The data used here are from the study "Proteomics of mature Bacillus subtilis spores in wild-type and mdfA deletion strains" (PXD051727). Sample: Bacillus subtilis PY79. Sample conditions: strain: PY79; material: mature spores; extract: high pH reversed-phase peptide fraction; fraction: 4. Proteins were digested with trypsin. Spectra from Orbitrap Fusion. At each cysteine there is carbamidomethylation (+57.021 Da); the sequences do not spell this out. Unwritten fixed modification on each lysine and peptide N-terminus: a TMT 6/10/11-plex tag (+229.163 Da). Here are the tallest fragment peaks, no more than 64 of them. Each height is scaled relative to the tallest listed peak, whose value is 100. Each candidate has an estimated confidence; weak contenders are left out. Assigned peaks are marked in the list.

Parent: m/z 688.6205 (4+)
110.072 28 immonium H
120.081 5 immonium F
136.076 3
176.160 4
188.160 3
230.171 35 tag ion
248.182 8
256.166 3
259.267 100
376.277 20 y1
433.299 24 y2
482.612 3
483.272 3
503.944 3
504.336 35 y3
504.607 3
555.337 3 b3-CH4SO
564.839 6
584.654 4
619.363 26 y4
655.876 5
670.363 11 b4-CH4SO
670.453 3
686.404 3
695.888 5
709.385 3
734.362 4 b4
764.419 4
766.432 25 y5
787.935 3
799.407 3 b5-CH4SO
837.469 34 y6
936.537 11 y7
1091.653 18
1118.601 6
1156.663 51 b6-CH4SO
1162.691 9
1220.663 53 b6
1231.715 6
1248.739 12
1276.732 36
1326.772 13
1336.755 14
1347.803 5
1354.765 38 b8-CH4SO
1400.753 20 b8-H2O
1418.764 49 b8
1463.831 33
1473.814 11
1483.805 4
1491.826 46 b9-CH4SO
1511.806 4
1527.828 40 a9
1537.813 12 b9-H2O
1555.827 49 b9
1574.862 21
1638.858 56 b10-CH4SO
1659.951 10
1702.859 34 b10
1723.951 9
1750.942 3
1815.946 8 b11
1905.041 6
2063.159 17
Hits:
- M[Oxidation]LEDEKPTHM[Oxidation]LVAFDAGK, 99%
PTMs: oxidation on M1 and oxidation on M10
Molecular formula: C113[13C]12H202N25[15N]3O36S2
Bond coverage: 12 of 17
Species: Bacillus subtilis
Measured neutral mass: 2750.453 Da
Order taken from the database: M1-D4, E5-K6, P7-T8